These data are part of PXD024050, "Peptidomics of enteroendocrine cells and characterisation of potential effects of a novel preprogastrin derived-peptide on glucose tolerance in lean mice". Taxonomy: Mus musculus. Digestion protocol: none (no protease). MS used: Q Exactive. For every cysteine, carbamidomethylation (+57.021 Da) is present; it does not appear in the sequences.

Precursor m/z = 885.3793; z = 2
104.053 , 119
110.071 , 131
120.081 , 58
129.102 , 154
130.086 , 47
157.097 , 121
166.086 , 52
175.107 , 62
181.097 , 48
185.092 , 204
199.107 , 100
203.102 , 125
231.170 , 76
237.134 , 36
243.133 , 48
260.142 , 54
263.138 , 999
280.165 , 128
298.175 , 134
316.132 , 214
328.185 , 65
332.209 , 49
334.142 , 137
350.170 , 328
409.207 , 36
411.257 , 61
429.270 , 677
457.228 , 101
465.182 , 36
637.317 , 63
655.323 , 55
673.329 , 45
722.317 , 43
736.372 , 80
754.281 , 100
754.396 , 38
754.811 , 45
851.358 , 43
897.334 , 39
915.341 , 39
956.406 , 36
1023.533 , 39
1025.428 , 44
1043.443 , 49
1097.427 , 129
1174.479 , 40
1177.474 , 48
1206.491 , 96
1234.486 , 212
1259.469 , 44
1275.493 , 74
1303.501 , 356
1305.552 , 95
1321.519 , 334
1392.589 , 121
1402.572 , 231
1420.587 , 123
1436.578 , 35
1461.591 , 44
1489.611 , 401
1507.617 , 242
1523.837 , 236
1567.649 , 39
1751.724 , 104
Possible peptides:
1. TTMMKEEMDHSVSPF (99%)
Elemental formula: C74H116N18O26S3 | Mass error: -1.7 ppm | Intensity explained: 62% | Cleavages seen: 12 of 14 | From protein: Sulfotransferase 1 family member D1 (Sult1d1, Q3UZZ6) | Residues: 241-255 | Protein's organism: Mus musculus | Neutral mass: 1768.744 Da
Matched peaks: {"y2+": 263.138, "b13-H2O+": 1489.611, "b11-H2O+": 1303.501, "b11+": 1321.519, "y3+": 350.170, "b13+": 1507.617, "b12-H2O+": 1402.572, "b3-H2O+": 316.132, "b10+": 1234.486, "b2-H2O+": 185.092, "b3+": 334.142, "imm H": 110.071, "b9+": 1097.427, "b2+": 203.102, "b12+": 1420.587, "a12+": 1392.589, "imm M": 104.053, "a10+": 1206.491, "a2+": 175.107, "imm F": 120.081, "y6-H2O+": 655.323, "internal MK": 260.142, "y1+": 166.086, "y10+": 1177.474, "y6+": 673.329, "b7+": 851.358, "b6+": 722.317, "y13+": 1567.649, "b4+": 465.182}